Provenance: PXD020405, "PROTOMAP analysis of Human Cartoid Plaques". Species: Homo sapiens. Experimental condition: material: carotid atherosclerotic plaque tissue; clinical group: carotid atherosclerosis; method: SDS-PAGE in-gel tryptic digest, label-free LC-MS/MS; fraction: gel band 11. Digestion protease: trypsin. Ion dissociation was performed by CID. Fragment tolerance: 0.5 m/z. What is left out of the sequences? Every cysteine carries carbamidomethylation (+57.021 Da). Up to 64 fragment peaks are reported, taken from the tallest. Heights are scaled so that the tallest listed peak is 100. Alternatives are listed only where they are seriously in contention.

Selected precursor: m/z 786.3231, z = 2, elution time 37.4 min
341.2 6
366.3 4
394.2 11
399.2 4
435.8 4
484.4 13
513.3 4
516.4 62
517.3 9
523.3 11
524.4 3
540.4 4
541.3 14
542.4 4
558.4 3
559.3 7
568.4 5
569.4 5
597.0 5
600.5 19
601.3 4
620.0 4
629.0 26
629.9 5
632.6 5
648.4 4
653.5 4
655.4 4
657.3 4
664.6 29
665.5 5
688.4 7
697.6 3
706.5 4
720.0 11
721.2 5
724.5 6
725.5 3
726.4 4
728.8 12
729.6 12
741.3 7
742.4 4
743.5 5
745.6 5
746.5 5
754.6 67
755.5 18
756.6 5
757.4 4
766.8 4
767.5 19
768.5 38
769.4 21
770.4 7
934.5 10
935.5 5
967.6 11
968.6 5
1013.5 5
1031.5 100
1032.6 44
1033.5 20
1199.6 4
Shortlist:
  DEAGPAPPCM[Oxidation]MHSR | likely, 65%
  DEAGPAPPCMM[Oxidation]HSR | unlikely, 35%
Protein match: Tubulointerstitial nephritis antigen-like (TINAGL1, Q9GZM7)
Protein positions: 301-314
Organism: Homo sapiens
Measured neutral mass: 1570.632 Da
Fragment matches for the first candidate:
341.2 6 ?
366.3 4 ?
394.2 11 ?
399.2 4 y3
435.8 4 ?
484.4 13 ?
513.3 4 ?
516.4 62 y8^2
517.3 9 ?
523.3 11 b6-18
524.4 3 b6-18 M+1
540.4 4 ?
541.3 14 b6
542.4 4 b6 M+1
558.4 3 ?
559.3 7 ?
568.4 5 ?
569.4 5 ?
597.0 5 ?
600.5 19 y10^2
601.3 4 ?
620.0 4 ?
629.0 26 y11^2
629.9 5 ?
632.6 5 ?
648.4 4 ?
653.5 4 ?
655.4 4 ?
657.3 4 ?
664.6 29 y12^2
665.5 5 ?
688.4 7 ?
697.6 3 ?
706.5 4 ?
720.0 11 y13-18^2
721.2 5 ?
724.5 6 ?
725.5 3 ?
726.4 4 ?
728.8 12 y13^2
729.6 12 ?
741.3 7 ?
742.4 4 ?
743.5 5 ?
745.6 5 ?
746.5 5 ?
754.6 67 ?
755.5 18 ?
756.6 5 ?
757.4 4 ?
766.8 4 ?
767.5 19 ?
768.5 38 ?
769.4 21 ?
770.4 7 ?
934.5 10 y7
935.5 5 y7 M+1
967.6 11 ?
968.6 5 ?
1013.5 5 y8-18
1031.5 100 y8
1032.6 44 y8 M+1
1033.5 20 ?
1199.6 4 y10